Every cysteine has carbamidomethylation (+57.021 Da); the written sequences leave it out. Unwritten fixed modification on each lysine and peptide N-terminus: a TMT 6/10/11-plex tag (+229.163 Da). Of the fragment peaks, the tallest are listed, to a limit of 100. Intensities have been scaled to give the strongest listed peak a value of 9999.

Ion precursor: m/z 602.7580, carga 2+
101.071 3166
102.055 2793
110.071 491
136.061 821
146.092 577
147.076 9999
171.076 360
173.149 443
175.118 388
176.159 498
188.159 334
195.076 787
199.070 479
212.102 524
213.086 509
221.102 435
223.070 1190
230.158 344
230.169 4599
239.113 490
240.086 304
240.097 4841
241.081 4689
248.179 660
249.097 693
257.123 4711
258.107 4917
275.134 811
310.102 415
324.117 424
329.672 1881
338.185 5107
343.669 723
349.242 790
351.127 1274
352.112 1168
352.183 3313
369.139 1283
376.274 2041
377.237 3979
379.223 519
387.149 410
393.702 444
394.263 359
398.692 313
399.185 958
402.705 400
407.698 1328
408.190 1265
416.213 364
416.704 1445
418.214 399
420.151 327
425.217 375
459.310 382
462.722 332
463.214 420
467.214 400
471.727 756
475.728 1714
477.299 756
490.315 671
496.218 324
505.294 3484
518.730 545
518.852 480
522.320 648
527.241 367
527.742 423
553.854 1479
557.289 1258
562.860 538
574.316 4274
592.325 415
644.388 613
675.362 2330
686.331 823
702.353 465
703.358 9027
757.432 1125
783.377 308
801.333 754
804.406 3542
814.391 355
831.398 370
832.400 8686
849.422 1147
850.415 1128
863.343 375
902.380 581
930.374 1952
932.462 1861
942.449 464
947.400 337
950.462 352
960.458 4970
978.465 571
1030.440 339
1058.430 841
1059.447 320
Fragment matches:
ion	m/z
y(1)	147.076
y(2)	275.134
b(1)	377.237
b(2)	505.294
b(4)	801.333
b(5)	930.374
b(6)	1058.430
y(2)-H2O	257.123
y(2)-NH3	258.107
y(3)-NH3	387.149
b(3)-H3PO4	574.316
b(4)-H3PO4	703.358
b(5)-H3PO4	832.400
b(6)-H3PO4	960.458
a(1)	349.242
a(2)	477.299
a(5)	902.380
a(6)	1030.440
imm(Q)	101.071
imm(E)	102.055
cleaved tag	230.169
Candidates, best first:
1. FQS[Phospho]EEQQ (confidence 0.99)
PTMs: phosphorylation on S3 | Formula: C45[13C]4H75N11[15N]O21P | Precursor mass error: +0.2 ppm | Intensity explained: 49% | Backbone bonds with an ion: 5 of 6 | Termini: one end was not made by the enzyme

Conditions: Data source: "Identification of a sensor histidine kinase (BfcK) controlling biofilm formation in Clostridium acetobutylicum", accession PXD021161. Sample: Clostridium acetobutylicum. Digested with trypsin. The spectra come from Q Exactive, and fragmentation was by HCD.